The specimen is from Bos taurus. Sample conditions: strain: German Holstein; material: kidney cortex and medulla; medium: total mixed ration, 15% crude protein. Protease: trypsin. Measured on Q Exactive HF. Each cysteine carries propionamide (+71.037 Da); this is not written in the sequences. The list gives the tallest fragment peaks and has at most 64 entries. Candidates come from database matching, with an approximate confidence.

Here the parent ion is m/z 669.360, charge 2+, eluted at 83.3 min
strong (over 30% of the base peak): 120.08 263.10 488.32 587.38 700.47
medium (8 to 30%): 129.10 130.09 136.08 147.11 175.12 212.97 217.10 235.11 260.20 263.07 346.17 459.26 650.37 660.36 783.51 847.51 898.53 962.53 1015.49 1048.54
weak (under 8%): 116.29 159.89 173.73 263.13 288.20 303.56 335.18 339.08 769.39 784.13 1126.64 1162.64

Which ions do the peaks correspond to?
175.12 y1, 288.20 y2, 488.32 y4, 587.38 y5, 700.47 y6, 847.51 y7, 962.53 y8, 263.10 b2, 783.51 y7-CH4SO, 898.53 y8-CH4SO, 1126.64 y10-CH4SO, 235.11 a2, 120.08 immonium F

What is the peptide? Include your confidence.
FDIDM(ox)LVSLLR (prob. 99%)